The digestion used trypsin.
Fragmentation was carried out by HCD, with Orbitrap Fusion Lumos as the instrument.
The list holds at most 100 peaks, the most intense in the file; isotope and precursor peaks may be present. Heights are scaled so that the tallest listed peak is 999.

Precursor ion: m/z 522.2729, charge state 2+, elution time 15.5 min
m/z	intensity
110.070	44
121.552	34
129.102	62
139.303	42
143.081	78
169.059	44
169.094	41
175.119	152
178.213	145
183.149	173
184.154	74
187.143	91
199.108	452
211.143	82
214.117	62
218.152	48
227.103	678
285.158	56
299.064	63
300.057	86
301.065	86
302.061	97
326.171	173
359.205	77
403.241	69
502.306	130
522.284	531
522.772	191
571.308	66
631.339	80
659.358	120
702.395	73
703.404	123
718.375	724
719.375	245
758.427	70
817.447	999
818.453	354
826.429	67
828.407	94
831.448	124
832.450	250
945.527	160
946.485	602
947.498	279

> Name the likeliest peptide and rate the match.
PEVSEVVER, confident

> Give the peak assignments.
- y1, 175.119
- a2, 199.108
- b2, 227.103
- b3, 326.171
- y5, 631.339
- y6, 718.375
- y6 iso1, 719.375
- y7, 817.447
- y7 iso1, 818.453
- y8, 946.485

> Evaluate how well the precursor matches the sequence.
The mass error is +1.7 ppm, as the calculated m/z is 522.2720.